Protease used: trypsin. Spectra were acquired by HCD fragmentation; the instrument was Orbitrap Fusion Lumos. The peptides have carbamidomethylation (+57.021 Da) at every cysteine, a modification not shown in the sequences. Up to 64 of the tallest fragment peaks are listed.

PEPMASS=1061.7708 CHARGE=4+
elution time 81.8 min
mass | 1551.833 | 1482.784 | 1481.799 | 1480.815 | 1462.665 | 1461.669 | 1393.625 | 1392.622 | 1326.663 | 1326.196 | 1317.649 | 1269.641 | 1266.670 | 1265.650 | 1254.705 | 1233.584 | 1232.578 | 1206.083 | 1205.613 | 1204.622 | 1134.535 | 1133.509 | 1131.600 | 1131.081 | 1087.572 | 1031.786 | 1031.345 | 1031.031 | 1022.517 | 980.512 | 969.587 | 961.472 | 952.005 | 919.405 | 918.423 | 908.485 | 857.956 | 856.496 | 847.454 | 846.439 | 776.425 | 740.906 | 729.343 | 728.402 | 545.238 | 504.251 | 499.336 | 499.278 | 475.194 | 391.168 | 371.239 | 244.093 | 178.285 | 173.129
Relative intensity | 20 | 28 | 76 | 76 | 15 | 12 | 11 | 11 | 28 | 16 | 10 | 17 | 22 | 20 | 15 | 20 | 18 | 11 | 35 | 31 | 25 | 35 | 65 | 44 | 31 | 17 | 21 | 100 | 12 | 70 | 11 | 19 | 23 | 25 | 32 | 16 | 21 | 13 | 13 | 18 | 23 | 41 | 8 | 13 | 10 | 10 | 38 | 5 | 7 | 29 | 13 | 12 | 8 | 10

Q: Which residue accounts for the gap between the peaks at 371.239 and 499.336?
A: gap=128.097; residue=lysine (K); residue mass=128.095

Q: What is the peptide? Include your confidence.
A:
1. MFIIDKVDGDVCSLNEFSITGSTYAPEGEVLKNDKPVR - 0.90

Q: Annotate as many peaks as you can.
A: 1031.031 = y19^2, 1480.815 = y13, 980.512 = y18^2, 1131.081 = y21^2, 740.906 = y13^2, 499.336 = y4, 1204.622 = y22^2, 1087.572 = y20^2, 1134.535 = b10, 952.005 = y17^2, 776.425 = y14^2, 857.956 = y15^2, 1551.833 = y14, 846.439 = y23^3, 908.485 = y16^2, 1254.705 = y11, 1462.665 = b13-18, 728.402 = y6, 371.239 = y3, 856.496 = y7, 1022.517 = y19-17^2, 244.093 = internal-NE, 1206.083 = b22-18^2, 969.587 = y8, 1393.625 = b12, 1317.649 = y24-17^2, 475.194 = internal-CSLN

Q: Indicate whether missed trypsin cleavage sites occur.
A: After K6 and K32; 2 in total.

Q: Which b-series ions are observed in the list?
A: b10 and b12.